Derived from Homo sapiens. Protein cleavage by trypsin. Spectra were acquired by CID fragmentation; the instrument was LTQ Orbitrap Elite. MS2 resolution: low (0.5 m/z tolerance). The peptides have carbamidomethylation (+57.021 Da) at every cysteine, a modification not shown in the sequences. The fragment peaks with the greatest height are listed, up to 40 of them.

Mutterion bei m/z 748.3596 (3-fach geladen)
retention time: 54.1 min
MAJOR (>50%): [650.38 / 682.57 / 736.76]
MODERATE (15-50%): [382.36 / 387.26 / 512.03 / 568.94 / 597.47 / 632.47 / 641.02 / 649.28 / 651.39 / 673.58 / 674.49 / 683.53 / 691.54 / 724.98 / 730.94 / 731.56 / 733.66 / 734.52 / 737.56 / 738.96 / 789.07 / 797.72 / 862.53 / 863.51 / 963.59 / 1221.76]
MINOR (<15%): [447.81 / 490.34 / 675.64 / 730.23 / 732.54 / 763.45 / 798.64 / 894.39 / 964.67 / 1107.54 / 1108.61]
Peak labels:
mz,ion
682.57,y14(2+)
738.96,y15(2+)
649.28,b6-NH3
963.59,b9-H2O
964.67,b9-H2O M+1
Putative peptide: KDSGDYTITAEN[Ammonia-loss]SSGSKSATIK
Estimated confidence: 0.30
Measured neutral mass: 2242.057 Da